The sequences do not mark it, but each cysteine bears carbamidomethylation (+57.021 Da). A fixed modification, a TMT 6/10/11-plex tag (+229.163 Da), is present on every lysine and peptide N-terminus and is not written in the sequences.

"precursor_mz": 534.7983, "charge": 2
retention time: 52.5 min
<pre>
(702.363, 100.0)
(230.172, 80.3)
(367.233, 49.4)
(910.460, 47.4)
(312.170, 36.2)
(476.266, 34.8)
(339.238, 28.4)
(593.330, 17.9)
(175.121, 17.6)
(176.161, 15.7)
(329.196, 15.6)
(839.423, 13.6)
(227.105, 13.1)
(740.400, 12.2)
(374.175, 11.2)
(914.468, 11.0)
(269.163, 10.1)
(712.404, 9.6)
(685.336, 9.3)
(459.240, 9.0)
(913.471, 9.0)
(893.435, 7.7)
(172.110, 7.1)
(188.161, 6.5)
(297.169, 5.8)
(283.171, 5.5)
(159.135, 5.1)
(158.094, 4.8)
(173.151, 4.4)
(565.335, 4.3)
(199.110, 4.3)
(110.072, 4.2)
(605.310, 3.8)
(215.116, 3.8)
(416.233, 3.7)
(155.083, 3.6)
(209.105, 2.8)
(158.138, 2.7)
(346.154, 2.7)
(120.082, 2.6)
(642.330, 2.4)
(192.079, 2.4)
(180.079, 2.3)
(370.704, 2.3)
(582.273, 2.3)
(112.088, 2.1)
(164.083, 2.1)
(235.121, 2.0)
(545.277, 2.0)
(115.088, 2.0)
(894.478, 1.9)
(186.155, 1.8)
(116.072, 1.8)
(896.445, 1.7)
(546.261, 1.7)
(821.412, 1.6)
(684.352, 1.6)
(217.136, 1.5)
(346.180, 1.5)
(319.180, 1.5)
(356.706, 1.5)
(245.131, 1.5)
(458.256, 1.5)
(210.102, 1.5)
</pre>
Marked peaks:
ion	m/z
y1 +R	175.121
y3 +PG	329.196
y4 +F	476.266
y5 +E	605.310
y6 +P	702.363
b1 +H	367.233
b3 +PE	593.330
b4 +F	740.400
b4^2	370.704
b6 +PG	894.478
y1-17	158.094
y2-17	215.116
y3-17	312.170
y4-18	458.256
y4-17	459.240
y6-18	684.352
y6-17	685.336
a1	339.238
a3	565.335
a4	712.404
int(PG)	155.083
int(PE-28)	199.110
int(FP-28)	217.136
int(PE)	227.105
int(FP)	245.131
int(PEF)	374.175
imm(H)	110.072
imm(R-17)	112.088
imm(F)	120.082
whole tag	230.172
Top hit: HPEFPGR
Estimated probability: 0.99
Other candidates: none in contention
PTMs: only the fixed ones; Molecular formula: C46[13C]4H74N13[15N]O12; Explained intensity: 72%; Cleavages seen: 5 of 6; Source protein: Nitrilase/cyanide hydratase and apolipoprotein N-acyltransferase (Dhaf_0304, B8G0V2); Location: 107-113; Organism: Desulfitobacterium hafniense; Neutral mass: 1067.582 Da; Order not shown by the fragments: P5-G6

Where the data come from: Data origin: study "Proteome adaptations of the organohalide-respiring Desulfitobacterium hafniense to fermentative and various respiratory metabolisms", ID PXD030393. Organism: Desulfitobacterium hafniense DCB-2. Desulfitobacterium hafniense strain DCB-2 was grown in six conditions (pyruvate fermentation and five respiratory combinations of electron donors: pyruvate, lactate, H2; and acceptors: fumarate, the organohalide 3-chloro-4-hydroxyphenylacetate) to identify proteins linked to each energy metabolism. Triplicate cultures (18 samples) were split over two TMT10plex sets with a pooled bridge channel, each set fractionated into 12 OFF-Gel fractions. Experimental condition: strain: DCB-2; material: cells; extract: OFF-Gel peptide fraction; fraction: 09. The proteins underwent trypsin digestion. The fragmentation method was HCD, and the measurements were made on Orbitrap Fusion Lumos.